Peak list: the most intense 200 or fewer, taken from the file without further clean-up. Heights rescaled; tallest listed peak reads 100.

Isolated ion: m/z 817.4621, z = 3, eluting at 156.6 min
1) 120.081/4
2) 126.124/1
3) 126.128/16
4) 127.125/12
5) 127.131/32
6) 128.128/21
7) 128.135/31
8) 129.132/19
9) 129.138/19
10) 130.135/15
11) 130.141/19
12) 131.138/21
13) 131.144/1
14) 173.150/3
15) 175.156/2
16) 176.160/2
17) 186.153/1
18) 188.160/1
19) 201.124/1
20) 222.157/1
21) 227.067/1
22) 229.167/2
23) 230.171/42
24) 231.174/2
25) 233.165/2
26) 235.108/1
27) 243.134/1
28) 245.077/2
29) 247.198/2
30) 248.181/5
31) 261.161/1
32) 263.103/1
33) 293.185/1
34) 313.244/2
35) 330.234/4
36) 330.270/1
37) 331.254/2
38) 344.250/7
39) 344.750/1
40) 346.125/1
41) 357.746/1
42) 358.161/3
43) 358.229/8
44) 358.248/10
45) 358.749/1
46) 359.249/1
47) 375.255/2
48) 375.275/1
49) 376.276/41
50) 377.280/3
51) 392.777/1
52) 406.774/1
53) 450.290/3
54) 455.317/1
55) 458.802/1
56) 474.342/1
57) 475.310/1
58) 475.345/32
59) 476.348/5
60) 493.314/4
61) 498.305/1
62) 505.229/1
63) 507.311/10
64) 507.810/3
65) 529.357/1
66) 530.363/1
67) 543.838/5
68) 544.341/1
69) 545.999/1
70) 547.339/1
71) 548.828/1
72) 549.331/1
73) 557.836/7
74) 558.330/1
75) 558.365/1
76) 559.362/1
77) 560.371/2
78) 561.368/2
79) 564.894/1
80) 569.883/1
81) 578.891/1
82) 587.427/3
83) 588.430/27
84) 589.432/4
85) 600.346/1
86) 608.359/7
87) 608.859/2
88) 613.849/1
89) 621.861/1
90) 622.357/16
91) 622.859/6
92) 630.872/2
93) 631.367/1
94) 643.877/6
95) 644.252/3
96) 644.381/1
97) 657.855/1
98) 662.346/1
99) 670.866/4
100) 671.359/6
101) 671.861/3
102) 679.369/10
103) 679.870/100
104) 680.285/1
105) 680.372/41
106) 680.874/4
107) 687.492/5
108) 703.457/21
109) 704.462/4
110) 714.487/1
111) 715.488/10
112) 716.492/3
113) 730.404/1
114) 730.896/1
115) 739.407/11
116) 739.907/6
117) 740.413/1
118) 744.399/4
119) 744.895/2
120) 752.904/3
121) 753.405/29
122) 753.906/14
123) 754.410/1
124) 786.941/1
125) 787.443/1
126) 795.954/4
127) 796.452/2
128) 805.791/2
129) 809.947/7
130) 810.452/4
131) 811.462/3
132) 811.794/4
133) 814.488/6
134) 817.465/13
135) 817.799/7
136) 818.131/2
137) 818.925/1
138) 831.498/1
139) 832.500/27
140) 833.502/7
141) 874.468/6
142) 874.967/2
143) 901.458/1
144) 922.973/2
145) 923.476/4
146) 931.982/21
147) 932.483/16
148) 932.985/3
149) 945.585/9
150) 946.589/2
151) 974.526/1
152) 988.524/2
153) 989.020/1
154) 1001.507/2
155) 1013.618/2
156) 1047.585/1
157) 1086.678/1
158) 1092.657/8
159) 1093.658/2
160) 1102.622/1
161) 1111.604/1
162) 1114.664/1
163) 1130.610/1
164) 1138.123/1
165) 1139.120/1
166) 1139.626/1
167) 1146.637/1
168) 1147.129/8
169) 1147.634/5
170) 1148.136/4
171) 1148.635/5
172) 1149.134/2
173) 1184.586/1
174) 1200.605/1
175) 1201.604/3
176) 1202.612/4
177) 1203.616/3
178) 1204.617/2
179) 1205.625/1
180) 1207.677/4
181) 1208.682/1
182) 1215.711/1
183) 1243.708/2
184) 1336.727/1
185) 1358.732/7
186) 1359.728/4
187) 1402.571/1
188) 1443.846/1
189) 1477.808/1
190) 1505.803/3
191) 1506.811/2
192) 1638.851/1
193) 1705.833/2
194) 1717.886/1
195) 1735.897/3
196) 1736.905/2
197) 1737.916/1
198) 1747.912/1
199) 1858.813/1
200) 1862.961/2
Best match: [TMT6plex]-QK[TMT6plex]PSNTEDFIEDIVK[TMT6plex] [near certain, 99%]
Modifications: a TMT 6/10/11-plex tag on the N-terminus, a TMT 6/10/11-plex tag on K2 and a TMT 6/10/11-plex tag on K15
Theoretical neutral mass: 2449.3673 Da
Matched intensity: 82%
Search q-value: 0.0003
Protein: ATP-dependent DNA helicase Q1 (RECQL, P46063)
Position in protein: 292-306
Organism: Homo sapiens
Order taken from the database: none
What each peak is:
y(1)+ +K[TMT6plex]	376.276
y(2)+ +V	475.345
y(3)+ +I	588.430
y(4)+ +D	703.457
y(5)+ +E	832.500
y(6)+ +I	945.585
y(7)+ +F	1092.657
y(8)+ +D	1207.677
y(9)+ +E	1336.727
y(12)+ +SNT	1638.851
y(13)+ +P	1735.897
b(1)+ +[TMT6plex]-Q	358.229
b(2)+ +K[TMT6plex]	715.488
b(2)++	358.248
b(3)++ +P	406.774
b(4)++ +S	450.290
b(5)+ +N	1013.618
b(5)++	507.311
b(6)+ +T	1114.664
b(6)++	557.836
b(7)+ +E	1243.708
b(7)++	622.357
b(8)+ +D	1358.732
b(8)++	679.870
b(9)+ +F	1505.803
b(9)++	753.405
b(10)++ +I	809.947
b(11)++ +E	874.468
b(12)+ +D	1862.961
b(12)++	931.982
b(13)++ +I	988.524
y(5)-H2O+	814.488
y(13)-H2O+	1717.886
b(5)-H2O++	498.305
b(6)-H2O++	548.828
b(7)-NH3++	613.849
b(8)-H2O++	670.866
b(8)-NH3++	671.359
b(9)-H2O++	744.399
b(12)-H2O++	922.973
b(12)-NH3++	923.476
a(1)+	330.234
a(2)+	687.492
a(7)+	1215.711
a(9)+	1477.808
prec+++	817.465
int ED-H2O	227.067
int FI-CO	233.165
int DF-CO	235.108
int IE	243.134
int ED	245.077
int FI	261.161
int DF	263.103
int TED	346.125
int IED	358.161
int K[TMT6plex]P	455.317
int EDFI	505.229
int PSNTED	644.252
immonium F	120.081
intact tag	230.171
reporter	126.124
reporter	126.128
reporter	127.125
reporter	127.131
reporter	128.128
reporter	128.135
reporter	129.132
reporter	129.138
reporter	130.135
reporter	130.141
reporter	131.138
reporter	131.144
intact tag isotope	231.174
b(2)++ isotope	358.749
b(2)++ 2nd isotope	359.249
y(1)+ isotope	377.280
y(2)+ isotope	476.348
b(5)++ isotope	507.810
b(6)-H2O++ isotope	549.331
y(3)+ isotope	589.432
b(7)++ isotope	622.859
b(8)-NH3++ isotope	671.861
b(8)++ isotope	680.372
b(8)++ 2nd isotope	680.874
y(4)+ isotope	704.462
b(2)+ isotope	716.492
b(9)-H2O++ isotope	744.895
b(9)++ isotope	753.906
b(9)++ 2nd isotope	754.410
b(10)++ isotope	810.452
prec+++ isotope	817.799
prec+++ 2nd isotope	818.131
y(5)+ isotope	833.502
b(11)++ isotope	874.967
b(12)++ isotope	932.483
b(12)++ 2nd isotope	932.985
y(6)+ isotope	946.589
b(13)++ isotope	989.020
y(7)+ isotope	1093.658
y(8)+ isotope	1208.682
b(8)+ isotope	1359.728
b(9)+ isotope	1506.811
y(13)+ isotope	1736.905
y(13)+ 2nd isotope	1737.916

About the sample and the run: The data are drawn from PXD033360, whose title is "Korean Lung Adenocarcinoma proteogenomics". This one is from Homo sapiens. Sample details: material: lung tissue; clinical group: never-smoker lung adenocarcinoma without EGFR or ALK alteration; extract: tryptic peptides, high-pH reversed-phase fraction, global proteome; fraction: 12. Digest: trypsin. How were the spectra acquired? On Q Exactive, using HCD.